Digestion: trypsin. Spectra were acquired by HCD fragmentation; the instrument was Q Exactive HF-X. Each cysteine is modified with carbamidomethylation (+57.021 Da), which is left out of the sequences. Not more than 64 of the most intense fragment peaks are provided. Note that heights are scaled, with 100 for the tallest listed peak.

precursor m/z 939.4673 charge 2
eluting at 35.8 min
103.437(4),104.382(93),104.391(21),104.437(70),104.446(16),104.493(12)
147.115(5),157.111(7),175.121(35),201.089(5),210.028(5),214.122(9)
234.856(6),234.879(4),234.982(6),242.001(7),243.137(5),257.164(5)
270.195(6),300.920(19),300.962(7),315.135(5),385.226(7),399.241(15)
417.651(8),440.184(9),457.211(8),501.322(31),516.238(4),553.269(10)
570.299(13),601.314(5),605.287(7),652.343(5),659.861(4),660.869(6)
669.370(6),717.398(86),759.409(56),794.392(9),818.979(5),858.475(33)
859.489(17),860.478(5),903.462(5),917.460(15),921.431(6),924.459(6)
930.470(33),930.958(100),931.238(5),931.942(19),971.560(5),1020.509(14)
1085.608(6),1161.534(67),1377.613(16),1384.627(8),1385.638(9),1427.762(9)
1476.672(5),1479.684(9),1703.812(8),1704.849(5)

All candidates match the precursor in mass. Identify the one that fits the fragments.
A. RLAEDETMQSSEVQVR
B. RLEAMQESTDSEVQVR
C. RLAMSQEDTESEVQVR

B (RLEAMQESTDSEVQVR). b and y ion matches: 8 for A, 11 for B and 8 for C.

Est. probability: 0.99
Peak annotations:
y1-H2O	157.111
y1	175.121
y2-NH3	257.164
b2	270.195
y3-NH3	385.226
b3	399.241
y4	501.322
y6	717.398
prec-H2O^2	930.470
prec-NH3^2	930.958
y9	1020.509
b10	1161.534
b12	1377.613
b13	1476.672
y13	1479.684
b15	1703.812